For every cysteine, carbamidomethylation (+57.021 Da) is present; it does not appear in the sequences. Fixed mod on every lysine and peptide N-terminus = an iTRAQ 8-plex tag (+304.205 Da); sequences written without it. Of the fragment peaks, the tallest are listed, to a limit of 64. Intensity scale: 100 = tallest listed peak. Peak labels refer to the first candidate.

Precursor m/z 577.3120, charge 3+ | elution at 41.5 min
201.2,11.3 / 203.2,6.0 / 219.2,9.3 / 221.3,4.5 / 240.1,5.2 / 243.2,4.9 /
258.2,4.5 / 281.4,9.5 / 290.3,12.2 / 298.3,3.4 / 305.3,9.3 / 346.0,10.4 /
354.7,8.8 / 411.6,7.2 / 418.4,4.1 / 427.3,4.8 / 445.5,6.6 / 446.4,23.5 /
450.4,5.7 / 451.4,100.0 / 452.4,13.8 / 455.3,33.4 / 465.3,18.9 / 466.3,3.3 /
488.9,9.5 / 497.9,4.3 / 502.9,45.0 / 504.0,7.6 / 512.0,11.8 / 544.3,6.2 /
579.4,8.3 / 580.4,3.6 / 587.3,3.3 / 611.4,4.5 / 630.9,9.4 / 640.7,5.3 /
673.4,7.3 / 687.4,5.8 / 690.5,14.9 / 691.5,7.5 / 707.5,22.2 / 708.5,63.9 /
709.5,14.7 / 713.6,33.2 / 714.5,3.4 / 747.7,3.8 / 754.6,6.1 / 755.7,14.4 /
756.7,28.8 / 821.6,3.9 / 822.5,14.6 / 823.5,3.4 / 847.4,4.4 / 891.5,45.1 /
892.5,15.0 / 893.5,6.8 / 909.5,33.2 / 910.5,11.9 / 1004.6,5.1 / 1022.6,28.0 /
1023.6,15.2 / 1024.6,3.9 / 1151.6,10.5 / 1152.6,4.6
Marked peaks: y2^2 = 290.3, y1 = 451.4, y1 iso1 = 452.4, b1 = 465.3, b1 iso1 = 466.3, b6-18^2 = 502.9, b6^2 = 512.0, y2 = 579.4, y2 iso1 = 580.4, y3-18 = 690.5, b3 = 707.5, y3 = 708.5, y3 iso1 = 709.5, y4 = 821.6, b4 = 822.5, b4 iso1 = 823.5, b5-18 = 891.5, b5-18 iso1 = 892.5, b5 = 909.5, b5 iso1 = 910.5, b6-18 = 1004.6, b6 = 1022.6, b7 = 1151.6
Candidate: CLEDSLEQK
Posterior probability: 99%
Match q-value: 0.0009 | Protein: Reticulon-4 (Rtn4, Q9JK11)

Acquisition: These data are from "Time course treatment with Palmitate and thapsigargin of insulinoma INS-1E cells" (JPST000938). Organism: Rattus rattus. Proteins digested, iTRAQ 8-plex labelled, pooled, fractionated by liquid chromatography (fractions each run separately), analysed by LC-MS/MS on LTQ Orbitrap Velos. Sample details: material: INS-1E insulinoma cells; strain: INS-1E. Proteolysis: trypsin. Instrument = LTQ Orbitrap Velos; fragmentation = CID. Fragment m/z values are accurate only to about 0.5.